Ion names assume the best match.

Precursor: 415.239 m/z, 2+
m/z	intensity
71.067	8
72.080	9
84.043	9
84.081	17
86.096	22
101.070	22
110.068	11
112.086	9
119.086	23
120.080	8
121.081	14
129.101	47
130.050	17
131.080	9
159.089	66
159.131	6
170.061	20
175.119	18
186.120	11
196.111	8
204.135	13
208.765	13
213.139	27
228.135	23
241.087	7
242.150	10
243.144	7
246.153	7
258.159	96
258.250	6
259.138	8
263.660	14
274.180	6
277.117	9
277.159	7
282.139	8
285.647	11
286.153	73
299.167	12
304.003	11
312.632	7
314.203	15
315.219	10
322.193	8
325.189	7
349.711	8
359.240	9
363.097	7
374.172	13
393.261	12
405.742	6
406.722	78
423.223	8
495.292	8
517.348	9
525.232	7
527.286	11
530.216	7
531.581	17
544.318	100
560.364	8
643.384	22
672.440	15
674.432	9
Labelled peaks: 175.119 (y1 +R); 246.153 (y2 +A); 359.240 (y3 +I); 544.318 (y5 +QG); 643.384 (y6 +V); 322.193 (y6(2+)); 286.153 (b2 +WV); 527.286 (y5-NH3); 258.159 (a2); 406.722 (prec-NH3(2+)); 228.135 (int. VQ); 242.150 (int. GIA); 72.080 (imm(V)); 84.043 (imm(Q-NH3)); 86.096 (imm(L/I)); 101.070 (imm(Q)); 112.086 (imm(R-NH3)); 159.089 (imm(W))
Proposed peptide: WVQGIAR (secure)
Mods: none | Matched intensity: 53% | Bond coverage: 5 of 6 | Source protein: Signal peptidase (sec11, I3R0I7) | Residues the ladder does not order: Q3-G4

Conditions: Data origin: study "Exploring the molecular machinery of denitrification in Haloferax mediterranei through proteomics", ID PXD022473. Sample species: Haloferax mediterranei ATCC 33500. Experimental condition: strain: R-4 (ATCC 33500); material: membrane fraction (detergent micelles); genotype: wild type; treatment: anaerobic with 50 mM nitrate (denitrifying); time: 6 days anaerobic incubation; medium: 20% salt water with 0.5% yeast extract; extract: Triton X-100 solubilised membrane proteins; method: reversed-phase peptide LC, positive ESI QTOF, Auto MS/MS. Proteolysis was carried out with trypsin. The peptide ions were fragmented by CID.